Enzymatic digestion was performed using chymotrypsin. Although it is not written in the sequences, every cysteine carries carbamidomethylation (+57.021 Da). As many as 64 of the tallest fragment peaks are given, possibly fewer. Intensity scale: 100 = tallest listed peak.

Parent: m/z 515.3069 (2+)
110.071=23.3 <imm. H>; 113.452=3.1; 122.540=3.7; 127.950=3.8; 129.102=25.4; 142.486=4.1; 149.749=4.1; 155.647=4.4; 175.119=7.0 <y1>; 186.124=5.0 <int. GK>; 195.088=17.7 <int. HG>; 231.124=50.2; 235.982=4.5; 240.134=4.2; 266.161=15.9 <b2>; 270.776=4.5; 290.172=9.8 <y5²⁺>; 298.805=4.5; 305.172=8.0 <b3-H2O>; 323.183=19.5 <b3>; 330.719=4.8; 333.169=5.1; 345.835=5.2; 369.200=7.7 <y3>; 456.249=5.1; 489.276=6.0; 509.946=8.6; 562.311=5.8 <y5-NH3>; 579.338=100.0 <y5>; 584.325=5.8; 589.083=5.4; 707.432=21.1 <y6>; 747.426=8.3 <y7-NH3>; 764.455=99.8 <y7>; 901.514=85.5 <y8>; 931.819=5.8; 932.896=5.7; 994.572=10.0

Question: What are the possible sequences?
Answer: KHGKPIHGR - secure, 99%

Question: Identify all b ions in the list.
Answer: b2 and b3.

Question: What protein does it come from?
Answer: Nematode Specific Peptide family (nsph-4.2, G5ECF8), residues 43 to 51 (not unique: other genes encoding it, 3).

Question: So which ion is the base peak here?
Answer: Peak at m/z 579.338, assigned y5: the last 5 residues (PIHGR), charge 1+.